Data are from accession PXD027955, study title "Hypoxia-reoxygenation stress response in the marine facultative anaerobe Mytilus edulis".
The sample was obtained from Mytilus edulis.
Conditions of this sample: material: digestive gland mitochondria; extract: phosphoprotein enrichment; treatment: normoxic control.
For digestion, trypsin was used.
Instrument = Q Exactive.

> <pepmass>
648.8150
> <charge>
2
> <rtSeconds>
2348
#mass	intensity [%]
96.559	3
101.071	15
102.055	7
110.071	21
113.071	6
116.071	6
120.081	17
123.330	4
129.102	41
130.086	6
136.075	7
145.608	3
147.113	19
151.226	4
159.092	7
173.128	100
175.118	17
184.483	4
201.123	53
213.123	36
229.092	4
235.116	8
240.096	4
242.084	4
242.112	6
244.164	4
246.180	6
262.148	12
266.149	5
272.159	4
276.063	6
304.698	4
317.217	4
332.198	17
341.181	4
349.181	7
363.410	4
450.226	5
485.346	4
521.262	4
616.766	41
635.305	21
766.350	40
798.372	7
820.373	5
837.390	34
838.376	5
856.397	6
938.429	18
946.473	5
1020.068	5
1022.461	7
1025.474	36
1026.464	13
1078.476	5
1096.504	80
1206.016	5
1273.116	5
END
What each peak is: 175.118 (y1); 262.148 (y2); 349.181 (y3); 450.226 (y4); 521.262 (y5); 635.305 (y6); 766.350 (y7); 837.390 (y8); 938.429 (y9); 1025.474 (y10); 1096.504 (y11); 201.123 (b2); 272.159 (b3); 820.373 (y8-17); 1078.476 (y11-18); 341.181 (b4-18); 173.128 (a2); 244.164 (a3)
Top candidate: TVASTAMNATSSR
Probability correct: 0.99
Alternative assignments: none close
Modified residues: none | Calculated mass: 1295.6140 Da | Precursor error: +1.1 ppm | Cleavages seen: 11 of 12 | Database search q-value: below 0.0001 | Taxon: Mytilus edulis | Residues the ladder does not order: T1-V2